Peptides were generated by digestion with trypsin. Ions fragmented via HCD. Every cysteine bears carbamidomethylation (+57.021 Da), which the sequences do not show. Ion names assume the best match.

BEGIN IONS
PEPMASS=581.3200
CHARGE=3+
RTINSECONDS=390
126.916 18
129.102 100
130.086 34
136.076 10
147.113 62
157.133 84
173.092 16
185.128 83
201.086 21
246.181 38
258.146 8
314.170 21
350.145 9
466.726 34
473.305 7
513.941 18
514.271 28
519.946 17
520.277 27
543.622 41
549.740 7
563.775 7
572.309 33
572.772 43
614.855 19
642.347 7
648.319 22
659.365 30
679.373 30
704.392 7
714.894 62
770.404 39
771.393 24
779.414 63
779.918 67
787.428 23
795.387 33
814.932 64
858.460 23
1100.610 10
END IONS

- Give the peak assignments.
  147.113 y1
246.181 y2
473.305 y4
659.365 y6
787.428 y7
858.460 y8
1100.610 y10
614.855 y11²⁺
679.373 y12²⁺
714.894 y13²⁺
779.414 y14²⁺
519.946 y14³⁺
814.932 y15²⁺
543.622 y15³⁺
185.128 b2
314.170 b3
642.347 b6
129.102 y1-H2O
130.086 y1-NH3
770.404 y7-NH3
157.133 a2
173.092 AE-CO internal
201.086 AE internal
258.146 EK internal
520.277 y14³⁺ isotope
779.918 y14²⁺ isotope

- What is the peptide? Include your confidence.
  {"LAEAEKNKAQADQVVK": "99%"}